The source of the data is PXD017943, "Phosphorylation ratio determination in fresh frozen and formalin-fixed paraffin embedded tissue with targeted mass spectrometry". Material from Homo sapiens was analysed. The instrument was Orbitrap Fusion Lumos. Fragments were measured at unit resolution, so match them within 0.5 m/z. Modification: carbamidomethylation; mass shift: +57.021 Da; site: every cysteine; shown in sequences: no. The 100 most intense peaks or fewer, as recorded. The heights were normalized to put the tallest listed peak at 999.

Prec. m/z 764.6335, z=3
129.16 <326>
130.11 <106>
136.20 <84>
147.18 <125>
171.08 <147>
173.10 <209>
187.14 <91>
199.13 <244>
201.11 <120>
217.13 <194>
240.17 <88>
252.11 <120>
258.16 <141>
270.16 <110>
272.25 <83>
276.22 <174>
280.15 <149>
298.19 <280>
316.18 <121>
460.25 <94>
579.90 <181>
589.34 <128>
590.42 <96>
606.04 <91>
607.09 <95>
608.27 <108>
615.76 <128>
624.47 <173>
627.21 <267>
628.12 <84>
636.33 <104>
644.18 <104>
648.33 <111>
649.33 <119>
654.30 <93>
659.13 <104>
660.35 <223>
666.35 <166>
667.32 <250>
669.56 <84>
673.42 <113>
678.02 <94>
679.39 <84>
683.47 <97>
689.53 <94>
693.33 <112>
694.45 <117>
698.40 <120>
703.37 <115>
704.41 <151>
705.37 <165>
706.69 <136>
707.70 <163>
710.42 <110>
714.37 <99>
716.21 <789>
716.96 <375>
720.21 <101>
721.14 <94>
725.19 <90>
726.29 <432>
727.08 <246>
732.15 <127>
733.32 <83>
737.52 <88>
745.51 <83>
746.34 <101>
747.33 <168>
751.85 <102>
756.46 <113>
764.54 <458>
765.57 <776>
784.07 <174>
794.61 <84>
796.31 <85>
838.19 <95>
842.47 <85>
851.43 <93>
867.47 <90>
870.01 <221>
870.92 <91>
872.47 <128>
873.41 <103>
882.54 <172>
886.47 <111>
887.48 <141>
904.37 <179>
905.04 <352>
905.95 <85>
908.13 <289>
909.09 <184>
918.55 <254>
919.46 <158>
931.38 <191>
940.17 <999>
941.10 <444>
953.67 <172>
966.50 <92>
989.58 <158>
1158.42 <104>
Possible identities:
#1 ESVAS(+79.97)GDDRAEEDM(+15.99)DEAIEK (0.99)
Calculated monoisotopic mass: 2290.8784 Da; Precursor mass error: +0.1 ppm; Explained intensity: 24%; Cleavages seen: 13 of 19; Protein: Microtubule-associated protein 1B (MAP1B, P46821); Protein positions: 991-1010; Species: Homo sapiens
Labelled peaks:
  129.16 y1-H2O
  147.18 y1
  217.13 b2
  276.22 y2
  298.19 b3-H2O
  316.18 b3
  460.25 y4
  589.34 y5
  648.33 y11++
  704.41 y6
  726.29 b7 or y12++
  732.15 precursor-H3PO4+++
  784.07 y13++
  851.43 y7
  870.01 y15++
  940.17 y17-H3PO4++
  953.67 y16++
  966.50 y8